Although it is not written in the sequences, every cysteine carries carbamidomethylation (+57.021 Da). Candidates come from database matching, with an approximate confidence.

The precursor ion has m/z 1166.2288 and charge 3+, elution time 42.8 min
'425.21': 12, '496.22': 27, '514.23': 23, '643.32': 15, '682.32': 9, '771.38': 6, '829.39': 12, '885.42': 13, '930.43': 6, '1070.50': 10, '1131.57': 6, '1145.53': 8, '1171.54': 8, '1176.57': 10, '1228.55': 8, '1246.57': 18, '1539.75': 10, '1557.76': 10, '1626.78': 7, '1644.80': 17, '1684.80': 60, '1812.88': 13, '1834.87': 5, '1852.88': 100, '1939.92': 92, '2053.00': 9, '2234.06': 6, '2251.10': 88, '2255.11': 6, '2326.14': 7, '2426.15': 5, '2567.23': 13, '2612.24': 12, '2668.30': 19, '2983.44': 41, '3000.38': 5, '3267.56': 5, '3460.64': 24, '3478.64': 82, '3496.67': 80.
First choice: NNPSTPAFTNTTPTLSPAPSTDLTNANQFAYSR (0.99)
Mods: none | Precursor mass error: +2.9 ppm | Matched intensity: 82% | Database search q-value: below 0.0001 | Protein match: Iron complex outermembrane recepter protein (SAMN05444388_101451, A0A1M5GK54) | Location: 896-928 | Observed mass: 3495.665 Da
Annotated peaks:
'425.21': 12 y3, '496.22': 27 unknown, '514.23': 23 b5, '643.32': 15 y5, '682.32': 9 b7, '771.38': 6 y6, '829.39': 12 b8, '885.42': 13 y7, '930.43': 6 b9, '1070.50': 10 y9, '1131.57': 6 unknown, '1145.53': 8 b11, '1171.54': 8 y10, '1176.57': 10 y22²⁺, '1228.55': 8 b12-H2O, '1246.57': 18 b12, '1539.75': 10 b15-H2O, '1557.76': 10 b15, '1626.78': 7 b16-H2O, '1644.80': 17 b16, '1684.80': 60 y15, '1812.88': 13 b18, '1834.87': 5 y17-H2O, '1852.88': 100 y17, '1939.92': 92 y18, '2053.00': 9 y19, '2234.06': 6 y21-NH3, '2251.10': 88 y21, '2255.11': 6 unknown, '2326.14': 7 b23, '2426.15': 5 unknown, '2567.23': 13 y24, '2612.24': 12 b26, '2668.30': 19 y25, '2983.44': 41 y28, '3000.38': 5 unknown, '3267.56': 5 unknown, '3460.64': 24 unknown, '3478.64': 82 unknown, '3496.67': 80 precursor.

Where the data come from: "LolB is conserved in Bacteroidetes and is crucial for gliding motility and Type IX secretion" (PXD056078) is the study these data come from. The sample was sourced from Flavobacterium johnsoniae. Protease used: trypsin. The instrument in this experiment was timsTOF Pro.